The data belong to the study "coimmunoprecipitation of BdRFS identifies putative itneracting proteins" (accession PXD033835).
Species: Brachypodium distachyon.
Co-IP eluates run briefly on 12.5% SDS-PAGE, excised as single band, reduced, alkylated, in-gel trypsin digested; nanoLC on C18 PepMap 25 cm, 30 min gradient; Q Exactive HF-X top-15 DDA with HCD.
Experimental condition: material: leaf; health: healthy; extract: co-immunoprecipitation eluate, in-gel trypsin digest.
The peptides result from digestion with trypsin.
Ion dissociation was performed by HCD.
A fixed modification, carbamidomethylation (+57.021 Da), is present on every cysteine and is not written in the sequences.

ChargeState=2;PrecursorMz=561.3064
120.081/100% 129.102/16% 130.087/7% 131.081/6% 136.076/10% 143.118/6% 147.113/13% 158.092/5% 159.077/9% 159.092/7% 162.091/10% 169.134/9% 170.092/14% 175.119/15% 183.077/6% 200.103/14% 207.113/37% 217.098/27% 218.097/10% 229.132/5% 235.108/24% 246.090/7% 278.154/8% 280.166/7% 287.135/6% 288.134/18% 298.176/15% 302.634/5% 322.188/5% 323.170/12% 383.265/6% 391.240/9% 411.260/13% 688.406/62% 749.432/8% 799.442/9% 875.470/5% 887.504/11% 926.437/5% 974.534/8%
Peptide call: FSAQPSLLMK [confident]
PTMs: none | Molecular formula: C51H84N12O14S | Precursor error: +2.8 ppm | Intensity explained: 73% | Species: Brachypodium distachyon
Assignments: 147.11 is y1+ | 278.15 is y2+ | 391.24 is y3+ | 688.41 is y6+ | 887.50 is y8+ | 974.53 is y9+ | 235.11 is b2+ | 129.10 is y1-H2O+ | 130.09 is y1-NH3+ | 799.44 is y7-NH3+ | 217.10 is b2-H2O+ | 288.13 is b3-H2O+ | 207.11 is a2+ | 131.08 is internal-SA-CO | 159.08 is internal-SA | 200.10 is internal-AQ | 280.17 is internal-PSL-H2O | 287.14 is internal-SAQ | 298.18 is internal-PSL | 411.26 is internal-PSLL | 120.08 is Imm-F